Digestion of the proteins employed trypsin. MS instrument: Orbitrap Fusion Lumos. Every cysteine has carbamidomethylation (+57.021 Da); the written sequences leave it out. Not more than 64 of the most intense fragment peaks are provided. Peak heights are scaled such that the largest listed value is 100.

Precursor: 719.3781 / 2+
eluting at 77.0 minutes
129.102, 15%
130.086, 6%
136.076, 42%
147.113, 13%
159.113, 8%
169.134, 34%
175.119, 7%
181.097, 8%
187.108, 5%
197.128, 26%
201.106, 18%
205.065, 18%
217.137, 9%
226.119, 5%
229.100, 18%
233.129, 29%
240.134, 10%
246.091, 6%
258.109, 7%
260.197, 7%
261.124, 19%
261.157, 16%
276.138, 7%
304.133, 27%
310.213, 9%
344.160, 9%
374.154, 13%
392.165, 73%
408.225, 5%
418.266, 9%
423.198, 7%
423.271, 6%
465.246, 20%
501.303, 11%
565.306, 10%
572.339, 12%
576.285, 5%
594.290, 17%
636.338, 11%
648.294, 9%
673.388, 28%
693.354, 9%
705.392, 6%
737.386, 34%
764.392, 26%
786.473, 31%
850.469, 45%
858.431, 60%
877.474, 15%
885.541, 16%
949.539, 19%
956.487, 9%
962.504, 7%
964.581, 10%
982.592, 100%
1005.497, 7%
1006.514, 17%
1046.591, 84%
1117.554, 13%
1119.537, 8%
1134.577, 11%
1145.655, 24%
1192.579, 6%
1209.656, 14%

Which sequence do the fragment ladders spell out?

The precursor sits at m/z 719.3781 with charge 2+, so the neutral mass is 1436.742 Da.

y series read C-terminus first; origin at water plus a proton (19.018):
y1 147.113: +128.095 = K
y2 260.197: +113.084 = L/I
y4 418.266: +158.069 = perhaps A + S, or G + T (order unknown)
y5 565.306: +147.040 = M(+15.99)
y6 636.338: +71.032 = A
y7 737.386: +101.048 = T
y8 850.469: +113.083 = L/I
y9 949.539: +99.070 = V
y10 1046.591: +97.052 = P
y11 1209.656: +163.065 = Y
Beyond the last y ion, up to the whole peptide (MH+): 228.09 = perhaps D + L/I, or E + V, or M + P, or N + N (order unknown)

b ions: N-terminus first, starting mass one proton (1.007):
b2 229.100: +228.093 = perhaps D + L/I, or E + V, or M + P, or N + N (order unknown)
b3 392.165: +163.065 = Y

Together the steps give [gap 228.093]YPVLTAM[Oxidation][gap 158.069]LK, with each open stretch written as its mass. Each L may be isoleucine.

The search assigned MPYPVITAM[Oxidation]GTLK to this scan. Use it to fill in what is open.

228.093 = MP (calculated 228.093)
158.069 = GT (calculated 158.069)
Whole peptide: calculated 1436.741 Da, measured 1436.742.

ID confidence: 99%
Peak assignments: 147.11 = y1; 260.20 = y2; 418.27 = y4; 565.31 = y5; 636.34 = y6; 737.39 = y7; 850.47 = y8; 949.54 = y9; 1046.59 = y10; 1209.66 = y11; 229.10 = b2; 392.17 = b3; 129.10 = y1-H2O; 130.09 = y1-NH3; 501.30 = y5-CH4SO; 572.34 = y6-CH4SO; 673.39 = y7-CH4SO; 786.47 = y8-CH4SO; 885.54 = y9-CH4SO; 982.59 = y10-CH4SO; 1145.66 = y11-CH4SO; 374.15 = b3-H2O; 956.49 = b9-CH4SO; 201.11 = a2; 310.21 = PVI internal; 136.08 = imm Y
Likely co-fragmented peptide: M[Oxidation]GVQEIAVEGFNK/2 at m/z 719.36, with 205.07 = b2; 261.16 = y2; 304.13 = b3; 408.23 = y3; 465.25 = y4; 594.29 = y5; 693.35 = y6; 764.39 = y7; 877.47 = y8; 1006.51 = y9; 1134.58 = y10